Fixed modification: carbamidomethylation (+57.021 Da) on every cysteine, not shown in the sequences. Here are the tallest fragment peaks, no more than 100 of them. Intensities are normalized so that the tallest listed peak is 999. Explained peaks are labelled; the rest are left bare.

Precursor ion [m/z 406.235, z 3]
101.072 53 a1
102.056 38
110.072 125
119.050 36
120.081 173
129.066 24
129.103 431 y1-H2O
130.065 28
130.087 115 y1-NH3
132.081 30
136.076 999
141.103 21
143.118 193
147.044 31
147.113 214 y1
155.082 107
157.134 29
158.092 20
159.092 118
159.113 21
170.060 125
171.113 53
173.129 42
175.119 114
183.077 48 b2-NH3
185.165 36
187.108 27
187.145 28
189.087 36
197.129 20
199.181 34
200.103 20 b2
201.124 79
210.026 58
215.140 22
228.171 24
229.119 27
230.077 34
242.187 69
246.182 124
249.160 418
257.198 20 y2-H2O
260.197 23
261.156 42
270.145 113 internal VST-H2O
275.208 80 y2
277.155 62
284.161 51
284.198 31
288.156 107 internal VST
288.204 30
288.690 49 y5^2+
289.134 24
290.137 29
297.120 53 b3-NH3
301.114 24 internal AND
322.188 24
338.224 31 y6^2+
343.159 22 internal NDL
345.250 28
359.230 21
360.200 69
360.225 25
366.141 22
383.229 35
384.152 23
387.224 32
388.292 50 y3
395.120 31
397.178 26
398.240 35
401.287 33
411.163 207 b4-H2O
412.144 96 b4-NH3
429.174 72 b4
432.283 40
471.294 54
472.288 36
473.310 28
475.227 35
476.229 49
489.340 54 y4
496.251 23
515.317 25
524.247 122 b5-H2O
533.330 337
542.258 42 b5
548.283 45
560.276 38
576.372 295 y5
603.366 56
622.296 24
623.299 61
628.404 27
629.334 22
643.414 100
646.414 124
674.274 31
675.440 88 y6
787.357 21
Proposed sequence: QANDLVSTLKK (99%)
Calculated mass: 1215.6823 Da | Matched intensity: 32% | Bond coverage: 8 of 10 | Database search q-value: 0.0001 | Measured neutral mass: 1215.683 Da
Further peaks fit a co-eluting peptide: YLTSVVK, charge 2, m/z 405.24; its peaks: y2 246.182, b2 277.155, y3 345.250, y4 432.283, y5 533.330, y6 646.414

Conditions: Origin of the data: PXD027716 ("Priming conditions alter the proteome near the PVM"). Sample origin: Mus musculus. Sample details: strain: T. gondii ME49 expressing GFP and luciferase; material: bone marrow-derived dendritic cells; treatment: Toxoplasma gondii infection; time: 2 h post-infection. Digestion of the proteins employed trypsin. Acquisition: HCD on Q Exactive HF.